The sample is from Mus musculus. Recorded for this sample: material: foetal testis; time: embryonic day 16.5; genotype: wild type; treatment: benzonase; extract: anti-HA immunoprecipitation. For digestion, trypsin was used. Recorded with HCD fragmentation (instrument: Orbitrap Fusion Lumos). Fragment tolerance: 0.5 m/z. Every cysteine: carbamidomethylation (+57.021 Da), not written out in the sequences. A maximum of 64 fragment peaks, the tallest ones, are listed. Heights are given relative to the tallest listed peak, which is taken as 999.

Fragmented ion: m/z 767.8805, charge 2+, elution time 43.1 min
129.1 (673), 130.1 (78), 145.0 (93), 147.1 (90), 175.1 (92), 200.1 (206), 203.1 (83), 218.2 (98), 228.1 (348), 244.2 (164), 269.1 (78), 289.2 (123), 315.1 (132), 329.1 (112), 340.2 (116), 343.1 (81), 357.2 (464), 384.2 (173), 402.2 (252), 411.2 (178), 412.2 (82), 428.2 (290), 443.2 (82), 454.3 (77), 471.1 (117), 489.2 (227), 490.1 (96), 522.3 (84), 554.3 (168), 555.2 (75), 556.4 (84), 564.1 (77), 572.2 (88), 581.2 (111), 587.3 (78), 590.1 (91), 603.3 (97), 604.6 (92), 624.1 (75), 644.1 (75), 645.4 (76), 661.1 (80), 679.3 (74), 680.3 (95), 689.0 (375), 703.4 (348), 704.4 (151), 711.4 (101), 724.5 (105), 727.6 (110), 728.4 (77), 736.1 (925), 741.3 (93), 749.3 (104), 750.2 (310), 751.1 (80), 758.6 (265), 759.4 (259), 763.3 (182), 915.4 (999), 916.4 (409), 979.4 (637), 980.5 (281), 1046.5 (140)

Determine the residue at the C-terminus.
Residue: lysine (K).

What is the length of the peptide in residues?
The peptide has 15 residues.

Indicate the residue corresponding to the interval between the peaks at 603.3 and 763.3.
The gap comes to 160.0. The residue that fits is cysteine (C) with carbamidomethylation, residue mass 160.0.

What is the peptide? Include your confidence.
GTKDSPSVCSNLAAK (prob. 99%)

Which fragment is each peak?
y1-H2O at 129.1 | y1 at 147.1 | y2-H2O at 200.1 | y2 at 218.2 | b3-H2O at 269.1 | y3 at 289.2 | y4-H2O or b4-H2O at 384.2 | b4 or y4 at 402.2 | b5-H2O at 471.1 | b5 at 489.2 | b5 13C at 490.1 | y6 at 603.3 | a7 at 645.4 | y13^2 at 689.0 | y7 at 763.3 | y10 at 1046.5

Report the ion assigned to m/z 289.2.
You are looking at y3 at m/z 289.2, which corresponds to the last 3 residues (AAK), charge 1+.

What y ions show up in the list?
y1, y2, y3, y6, y7, y10 and y13.

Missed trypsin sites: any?
The number of missed sites is 1: after K3.